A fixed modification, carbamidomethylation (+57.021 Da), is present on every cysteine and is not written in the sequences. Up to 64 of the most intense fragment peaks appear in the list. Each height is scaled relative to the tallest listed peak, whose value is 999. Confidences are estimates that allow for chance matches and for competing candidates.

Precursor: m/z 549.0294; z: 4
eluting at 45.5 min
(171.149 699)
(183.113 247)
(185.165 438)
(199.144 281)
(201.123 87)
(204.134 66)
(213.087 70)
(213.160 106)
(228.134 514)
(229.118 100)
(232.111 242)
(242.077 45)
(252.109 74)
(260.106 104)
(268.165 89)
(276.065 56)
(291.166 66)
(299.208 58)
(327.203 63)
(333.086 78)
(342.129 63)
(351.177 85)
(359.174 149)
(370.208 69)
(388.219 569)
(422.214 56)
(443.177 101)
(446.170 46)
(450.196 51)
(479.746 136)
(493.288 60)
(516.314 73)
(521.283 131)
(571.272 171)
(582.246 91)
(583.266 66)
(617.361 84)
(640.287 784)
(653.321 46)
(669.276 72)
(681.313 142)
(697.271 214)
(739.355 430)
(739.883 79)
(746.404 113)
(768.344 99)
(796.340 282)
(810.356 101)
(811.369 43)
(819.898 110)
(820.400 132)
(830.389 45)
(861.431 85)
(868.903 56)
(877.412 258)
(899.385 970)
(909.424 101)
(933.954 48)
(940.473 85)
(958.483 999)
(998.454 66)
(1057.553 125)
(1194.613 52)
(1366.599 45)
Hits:
1. GAVVIDCGINHVPDETKPSGK | 99%
Chemical formula: C93H153N27O32S
Calculated monoisotopic mass: 2192.0896 Da
Explained intensity: 41%
Bonds covered: 15 of 20
Ions assigned:
(171.149 699) <?>
(183.113 247) <?>
(185.165 438) <?>
(199.144 281) <?>
(201.123 87) <?>
(204.134 66) <y2>
(213.087 70) <?>
(213.160 106) <?>
(228.134 514) <b3>
(229.118 100) <?>
(232.111 242) <?>
(242.077 45) <?>
(252.109 74) <?>
(260.106 104) <?>
(268.165 89) <?>
(276.065 56) <?>
(291.166 66) <y3>
(299.208 58) <a4>
(327.203 63) <b4>
(333.086 78) <int DCG>
(342.129 63) <int PDE>
(351.177 85) <int NHV>
(359.174 149) <?>
(370.208 69) <y4-H2O>
(388.219 569) <y4>
(422.214 56) <y8-H2O++>
(443.177 101) <int PDET>
(446.170 46) <int IDCG>
(450.196 51) <?>
(479.746 136) <y9++>
(493.288 60) <?>
(516.314 73) <y5>
(521.283 131) <?>
(571.272 171) <int PDETK>
(582.246 91) <?>
(583.266 66) <?>
(617.361 84) <y6>
(640.287 784) <?>
(653.321 46) <?>
(669.276 72) <?>
(681.313 142) <?>
(697.271 214) <?>
(739.355 430) <?>
(739.883 79) <y14++>
(746.404 113) <y7>
(768.344 99) <?>
(796.340 282) <?>
(810.356 101) <?>
(811.369 43) <?>
(819.898 110) <y15++>
(820.400 132) <y15++ isotope>
(830.389 45) <b16-H2O++>
(861.431 85) <y8>
(868.903 56) <y16-NH3++>
(877.412 258) <y16++>
(899.385 970) <?>
(909.424 101) <?>
(933.954 48) <y17++>
(940.473 85) <y9-H2O>
(958.483 999) <y9>
(998.454 66) <?>
(1057.553 125) <y10>
(1194.613 52) <y11>
(1366.599 45) <?>

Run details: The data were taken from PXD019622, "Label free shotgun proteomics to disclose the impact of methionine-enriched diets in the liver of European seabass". Source species: Dicentrarchus labrax. Digestion of the proteins employed trypsin. Recorded on Q Exactive.